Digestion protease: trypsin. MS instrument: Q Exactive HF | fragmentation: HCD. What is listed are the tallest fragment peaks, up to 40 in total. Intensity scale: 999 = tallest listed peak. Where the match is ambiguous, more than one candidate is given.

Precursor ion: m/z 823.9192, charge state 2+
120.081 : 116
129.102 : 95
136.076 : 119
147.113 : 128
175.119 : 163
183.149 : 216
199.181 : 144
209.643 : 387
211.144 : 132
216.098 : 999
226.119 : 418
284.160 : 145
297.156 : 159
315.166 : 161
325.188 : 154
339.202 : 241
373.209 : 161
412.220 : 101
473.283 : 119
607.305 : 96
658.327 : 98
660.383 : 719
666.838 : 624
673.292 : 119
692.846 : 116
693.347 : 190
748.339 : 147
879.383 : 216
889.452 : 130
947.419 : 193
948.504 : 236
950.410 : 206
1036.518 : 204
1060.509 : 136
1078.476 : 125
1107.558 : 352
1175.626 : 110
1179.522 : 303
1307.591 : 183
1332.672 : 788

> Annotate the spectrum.
y1 at 175.119, y5 at 660.383, y7 at 889.452, y8 at 1036.518, y9 at 1107.558, y11 at 1332.672, y11++ at 666.838, b2 at 216.098, b3 at 315.166, b4 at 412.220, y11-NH3++ at 658.327, b3-H2O at 297.156, int. PQ at 226.119, int. QVP at 325.188, int. PQAFND at 673.292, imm F at 120.081

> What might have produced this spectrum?
#1 SQVPQAFNDPFLQR 0.99